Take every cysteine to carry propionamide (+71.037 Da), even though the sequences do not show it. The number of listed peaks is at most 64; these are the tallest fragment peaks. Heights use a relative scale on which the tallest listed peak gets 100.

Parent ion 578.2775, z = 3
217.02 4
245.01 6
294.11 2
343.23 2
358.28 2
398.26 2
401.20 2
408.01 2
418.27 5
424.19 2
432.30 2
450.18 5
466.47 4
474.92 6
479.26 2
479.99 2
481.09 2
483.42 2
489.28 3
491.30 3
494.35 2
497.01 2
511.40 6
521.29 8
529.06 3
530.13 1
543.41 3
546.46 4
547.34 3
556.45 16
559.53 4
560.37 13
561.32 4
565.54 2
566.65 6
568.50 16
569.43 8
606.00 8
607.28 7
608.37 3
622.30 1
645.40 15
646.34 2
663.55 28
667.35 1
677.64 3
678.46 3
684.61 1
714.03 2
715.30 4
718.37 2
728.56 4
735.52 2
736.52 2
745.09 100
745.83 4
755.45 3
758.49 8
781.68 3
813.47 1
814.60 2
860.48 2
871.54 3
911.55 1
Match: DEYDVYLGSQPYKR
Posterior probability: 0.99
PTMs: none | Bonds covered: 6 of 13 | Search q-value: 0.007 | Measured neutral mass: 1731.811 Da | Order taken from the database: D1-E2, G8-R14
Labelled peaks: 418.27 [y7^2], 474.92 [y8^2], 556.45 [y9^2], 606.00 [y10^2], 663.55 [y11^2], 745.09 [y12^2], 245.01 [b2], 217.02 [a2]

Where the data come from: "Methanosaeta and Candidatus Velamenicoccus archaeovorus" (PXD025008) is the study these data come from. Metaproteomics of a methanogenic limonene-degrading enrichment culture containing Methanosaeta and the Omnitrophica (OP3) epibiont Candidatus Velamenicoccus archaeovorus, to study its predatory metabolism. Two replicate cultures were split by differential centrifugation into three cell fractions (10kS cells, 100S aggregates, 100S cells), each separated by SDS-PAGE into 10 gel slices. Experimental condition: run type: fraction series; organism: Methanosaeta and Candidatus Velamenicoccus archaeovorus (enrichment culture); material: cells; medium: methanogenic medium with limonene as carbon source; extract: 10 000 S pellet (10kS cells); fraction: gel slice 02. Digestion of the proteins employed trypsin. Instrument used: LTQ Orbitrap Velos. Fragmentation used: CID. The fragment scans are low resolution (about ±0.5 m/z).